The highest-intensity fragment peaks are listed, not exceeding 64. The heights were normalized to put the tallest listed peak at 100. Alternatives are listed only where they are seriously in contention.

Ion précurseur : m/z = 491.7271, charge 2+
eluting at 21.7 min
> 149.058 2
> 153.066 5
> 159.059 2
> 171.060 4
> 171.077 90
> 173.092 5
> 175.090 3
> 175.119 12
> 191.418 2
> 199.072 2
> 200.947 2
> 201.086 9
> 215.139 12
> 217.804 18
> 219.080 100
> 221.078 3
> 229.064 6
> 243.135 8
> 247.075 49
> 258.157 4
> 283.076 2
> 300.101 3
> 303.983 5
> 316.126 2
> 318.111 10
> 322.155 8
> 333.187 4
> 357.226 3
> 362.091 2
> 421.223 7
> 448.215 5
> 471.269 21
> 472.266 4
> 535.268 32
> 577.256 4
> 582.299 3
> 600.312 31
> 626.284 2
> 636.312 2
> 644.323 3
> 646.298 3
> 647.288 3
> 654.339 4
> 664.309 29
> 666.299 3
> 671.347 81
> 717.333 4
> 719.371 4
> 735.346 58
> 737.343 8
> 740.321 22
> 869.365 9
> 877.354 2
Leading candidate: IEYEDSAR 0.90
Chemical formula: C41H63N11O17 | Calculated monoisotopic mass: 981.4403 Da | Precursor error: -0.7 ppm | Cleavages seen: 6 of 7 | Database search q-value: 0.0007 | Neutral mass: 981.440 Da | Stretches of unproven order: S6-A7
Peak annotations:
> 149.058 2 "none"
> 153.066 5 "none"
> 159.059 2 "none"
> 171.060 4 "none"
> 171.077 90 "none"
> 173.092 5 "none"
> 175.090 3 "none"
> 175.119 12 "y(1)"
> 191.418 2 "none"
> 199.072 2 "none"
> 200.947 2 "none"
> 201.086 9 "none"
> 215.139 12 "a(2)"
> 217.804 18 "none"
> 219.080 100 "none"
> 221.078 3 "none"
> 229.064 6 "none"
> 243.135 8 "b(2)"
> 247.075 49 "none"
> 258.157 4 "none"
> 283.076 2 "none"
> 300.101 3 "none"
> 303.983 5 "none"
> 316.126 2 "none"
> 318.111 10 "none"
> 322.155 8 "none"
> 333.187 4 "y(3)"
> 357.226 3 "none"
> 362.091 2 "none"
> 421.223 7 "none"
> 448.215 5 "y(4)"
> 471.269 21 "none"
> 472.266 4 "none"
> 535.268 32 "none"
> 577.256 4 "y(5)"
> 582.299 3 "none"
> 600.312 31 "none"
> 626.284 2 "none"
> 636.312 2 "none"
> 644.323 3 "none"
> 646.298 3 "none"
> 647.288 3 "none"
> 654.339 4 "none"
> 664.309 29 "none"
> 666.299 3 "none"
> 671.347 81 "none"
> 717.333 4 "none"
> 719.371 4 "none"
> 735.346 58 "none"
> 737.343 8 "none"
> 740.321 22 "y(6)"
> 869.365 9 "y(7)"
> 877.354 2 "none"

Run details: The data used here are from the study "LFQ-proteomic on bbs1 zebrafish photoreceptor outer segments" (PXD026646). The sample comes from Danio rerio. Recorded for this sample: material: photoreceptor outer segments (retina); genotype: wild type sibling; time: adult, 5 months; extract: sucrose gradient enriched outer segments. Protease used: trypsin. Fragmentation: HCD; instrument: Q Exactive HF.